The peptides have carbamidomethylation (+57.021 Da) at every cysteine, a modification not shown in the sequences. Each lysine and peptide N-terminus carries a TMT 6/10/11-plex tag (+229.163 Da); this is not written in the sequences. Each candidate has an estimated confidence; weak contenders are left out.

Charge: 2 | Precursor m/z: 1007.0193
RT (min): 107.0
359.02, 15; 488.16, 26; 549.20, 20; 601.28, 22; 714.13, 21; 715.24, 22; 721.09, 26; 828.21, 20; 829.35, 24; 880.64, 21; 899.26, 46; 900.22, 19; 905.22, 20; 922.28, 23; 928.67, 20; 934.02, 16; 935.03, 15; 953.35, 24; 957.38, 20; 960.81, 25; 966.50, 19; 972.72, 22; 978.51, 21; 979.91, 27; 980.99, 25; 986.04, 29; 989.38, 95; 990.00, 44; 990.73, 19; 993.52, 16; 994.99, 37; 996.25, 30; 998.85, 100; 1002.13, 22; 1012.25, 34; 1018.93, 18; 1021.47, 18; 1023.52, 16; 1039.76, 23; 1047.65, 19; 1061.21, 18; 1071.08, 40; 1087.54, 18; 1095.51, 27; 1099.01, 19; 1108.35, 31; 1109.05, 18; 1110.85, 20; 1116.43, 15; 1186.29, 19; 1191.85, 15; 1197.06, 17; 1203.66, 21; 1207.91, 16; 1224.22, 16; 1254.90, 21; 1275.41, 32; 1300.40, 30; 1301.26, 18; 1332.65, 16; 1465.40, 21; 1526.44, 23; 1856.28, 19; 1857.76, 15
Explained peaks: 549.20 [y4]; 359.02 [b1 +E]; 488.16 [b2 +E]; 601.28 [b3 +L]; 714.13 [b4 +L]; 828.21 [b5 +N]; 899.26 [b6 +A]; 1012.25 [b7 +L]; 998.85 [prec-NH3²⁺]; 900.22 [b6 M+1]
Peptide: EELLNALYCEFINR
Probability: 0.98
Alternatives: none
PTMs: only the fixed ones; Molecular formula: C87[13C]4H142N21[15N]O27S; Calculated monoisotopic mass: 2012.0240 Da; Precursor mass error: +0.0 ppm; Matched intensity: 20%; Backbone bonds with an ion: 8 of 13; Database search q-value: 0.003; Protein match: Transcription elongation factor SPT6 (Supt6h, Q62383); Residues: 952-965; Organism: Mus musculus; Order not fixed by the main ion series: Y8-E10, F11-R14

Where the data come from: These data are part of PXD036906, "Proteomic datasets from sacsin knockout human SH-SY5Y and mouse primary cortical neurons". Species of origin: Mus musculus. Proteins were subjected to digestion with trypsin. Fragmentation was done with CID. Low-resolution MS/MS; allow 0.5 m/z on fragment masses.